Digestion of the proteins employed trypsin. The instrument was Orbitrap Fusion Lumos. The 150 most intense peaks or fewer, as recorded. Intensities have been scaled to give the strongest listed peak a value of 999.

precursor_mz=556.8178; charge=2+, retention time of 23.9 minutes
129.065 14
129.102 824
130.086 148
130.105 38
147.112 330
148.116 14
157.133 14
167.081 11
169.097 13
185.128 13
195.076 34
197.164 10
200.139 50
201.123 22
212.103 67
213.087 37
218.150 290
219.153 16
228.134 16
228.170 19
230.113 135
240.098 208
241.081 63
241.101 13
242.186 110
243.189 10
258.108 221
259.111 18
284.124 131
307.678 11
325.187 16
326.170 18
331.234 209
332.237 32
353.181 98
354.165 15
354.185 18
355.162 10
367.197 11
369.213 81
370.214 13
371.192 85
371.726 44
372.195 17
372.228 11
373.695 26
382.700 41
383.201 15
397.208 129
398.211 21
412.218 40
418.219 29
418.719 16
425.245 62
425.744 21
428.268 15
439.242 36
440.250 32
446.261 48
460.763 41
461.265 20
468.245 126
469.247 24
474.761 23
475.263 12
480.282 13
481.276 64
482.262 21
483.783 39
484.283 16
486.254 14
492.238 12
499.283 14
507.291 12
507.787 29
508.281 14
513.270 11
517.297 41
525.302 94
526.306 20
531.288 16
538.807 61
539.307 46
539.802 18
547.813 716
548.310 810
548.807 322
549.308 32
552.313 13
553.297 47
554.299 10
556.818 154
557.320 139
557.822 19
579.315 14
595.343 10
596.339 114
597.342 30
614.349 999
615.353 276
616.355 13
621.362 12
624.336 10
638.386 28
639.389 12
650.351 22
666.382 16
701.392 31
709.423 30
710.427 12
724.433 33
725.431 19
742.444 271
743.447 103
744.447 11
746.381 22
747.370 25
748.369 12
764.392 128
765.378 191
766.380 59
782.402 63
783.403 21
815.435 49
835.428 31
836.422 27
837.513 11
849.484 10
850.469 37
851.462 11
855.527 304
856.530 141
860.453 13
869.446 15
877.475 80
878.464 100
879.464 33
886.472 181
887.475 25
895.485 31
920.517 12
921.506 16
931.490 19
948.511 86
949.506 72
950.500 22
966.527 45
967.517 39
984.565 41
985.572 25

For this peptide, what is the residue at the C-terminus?
Lysine, i.e. K.

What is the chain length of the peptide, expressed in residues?
10 residues in total.

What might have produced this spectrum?
QEIKPADIAK, probability 0.99

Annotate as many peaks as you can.
129.102 y1-H2O, 130.086 y1-NH3, 130.105 y1-H2O isotope, 147.112 y1, 148.116 y1 isotope, 157.133 internal IA-CO, 169.097 internal PA, 185.128 internal IA, 200.139 y2-H2O, 201.123 y2-NH3, 218.150 y2, 219.153 y2 isotope, 230.113 a2, 240.098 b2-H2O, 241.081 b2-NH3, 241.101 b2-H2O isotope, 242.186 internal IK, 243.189 internal IK isotope, 258.108 b2, 259.111 b2 isotope, 284.124 internal PAD, 307.678 y6²⁺, 325.187 b6-H2O²⁺, 331.234 y3, 332.237 y3 isotope, 353.181 b3-H2O, 354.165 b3-NH3, 354.185 b3-H2O isotope, 371.192 b3, 371.726 y7²⁺, 372.195 b3 isotope, 372.228 y7²⁺ isotope, 382.700 b7-H2O²⁺, 383.201 b7-H2O²⁺ isotope, 397.208 internal PADI, 398.211 internal PADI isotope, 412.218 internal KPAD, 428.268 y8²⁺, 439.242 b8-H2O²⁺, 446.261 y4, 468.245 internal PADIA, 469.247 internal PADIA isotope, 474.761 b9-H2O²⁺, 475.263 b9-H2O²⁺ isotope, 481.276 b4-H2O, 482.262 b4-NH3, 483.783 y9-H2O²⁺, 484.283 y9-H2O²⁺ isotope, 499.283 b4, 517.297 y5, 547.813 parent-H2O²⁺, 548.310 parent-NH3²⁺, 548.807 parent-NH3²⁺ isotope, 549.308 parent-NH3²⁺ 2nd isotope, 556.818 parent²⁺, 557.320 parent²⁺ isotope, 557.822 parent²⁺ 2nd isotope, 579.315 b5-NH3, 596.339 b5, 597.342 b5 isotope, 614.349 y6, 615.353 y6 isotope, 616.355 y6 2nd isotope, 650.351 b6-NH3, 724.433 y7-H2O, 725.431 y7-H2O isotope, 742.444 y7, 743.447 y7 isotope, 744.447 y7 2nd isotope, 764.392 b7-H2O, 765.378 b7-NH3, 766.380 b7-NH3 isotope, 782.402 b7, 783.403 b7 isotope, 837.513 y8-H2O, 855.527 y8, 856.530 y8 isotope, 877.475 b8-H2O, 878.464 b8-NH3, 879.464 b8-NH3 isotope, 895.485 b8, 948.511 b9-H2O, 949.506 b9-H2O isotope, 966.527 b9, 984.565 y9, 985.572 y9 isotope
Likely interfering peptide: VKANGIELNR, 2+, precursor 557.32. Ions: 228.170 b2, 531.288 y4, 701.392 y6, 815.435 y7, 886.472 y8